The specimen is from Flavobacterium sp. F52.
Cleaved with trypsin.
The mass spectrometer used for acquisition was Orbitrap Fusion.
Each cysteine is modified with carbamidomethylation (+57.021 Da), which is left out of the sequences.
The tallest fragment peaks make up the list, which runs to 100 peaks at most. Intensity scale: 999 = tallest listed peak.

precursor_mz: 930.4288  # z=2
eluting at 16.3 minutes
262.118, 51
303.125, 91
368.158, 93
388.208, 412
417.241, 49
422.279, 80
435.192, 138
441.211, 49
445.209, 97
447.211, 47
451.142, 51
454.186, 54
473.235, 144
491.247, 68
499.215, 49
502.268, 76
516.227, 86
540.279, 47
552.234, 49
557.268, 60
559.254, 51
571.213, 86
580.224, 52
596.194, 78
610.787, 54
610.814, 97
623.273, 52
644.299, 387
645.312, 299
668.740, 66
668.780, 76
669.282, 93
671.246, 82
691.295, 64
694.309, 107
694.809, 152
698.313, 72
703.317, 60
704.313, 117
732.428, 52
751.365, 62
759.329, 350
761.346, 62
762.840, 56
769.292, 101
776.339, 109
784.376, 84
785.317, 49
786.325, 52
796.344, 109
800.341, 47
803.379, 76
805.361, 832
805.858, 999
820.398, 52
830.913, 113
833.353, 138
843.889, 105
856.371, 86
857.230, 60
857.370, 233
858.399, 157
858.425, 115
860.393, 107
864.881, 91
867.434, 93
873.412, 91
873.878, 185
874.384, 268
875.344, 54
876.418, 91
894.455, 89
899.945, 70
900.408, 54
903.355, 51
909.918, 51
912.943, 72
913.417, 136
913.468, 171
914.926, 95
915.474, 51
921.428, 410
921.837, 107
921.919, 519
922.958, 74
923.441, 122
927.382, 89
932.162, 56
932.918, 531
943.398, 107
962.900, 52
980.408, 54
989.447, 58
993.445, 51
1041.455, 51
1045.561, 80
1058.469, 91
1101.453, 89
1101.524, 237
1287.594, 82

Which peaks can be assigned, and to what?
{"y3 +YYK": 473.235, "y5 +GN": 644.299, "y6 +D": 759.329, "y7 +V": 858.399, "y9 +AE": 1058.469, "y14²⁺": 805.361, "y15²⁺ +H": 873.878, "b3 +LHH": 388.208, "b6 +GEE": 703.317, "b8 +VA": 873.412, "b10 +EV": 1101.524, "b13²⁺ +DGN": 694.309, "b15²⁺ +YY": 857.370, "y9-NH3": 1041.455, "y14-H2O²⁺": 796.344, "y15-H2O²⁺": 864.881, "b7-H2O": 784.376, "prec-H2O²⁺": 921.428, "prec-NH3²⁺": 921.919, "b13²⁺ 13C": 694.809, "y14²⁺ 13C": 805.858, "y15²⁺ 13C": 874.384}

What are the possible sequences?
LHHGEEVAEVDGNYYK
Confidence: secure, 99%

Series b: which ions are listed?
b3, b6, b8, b10, b13 and b15.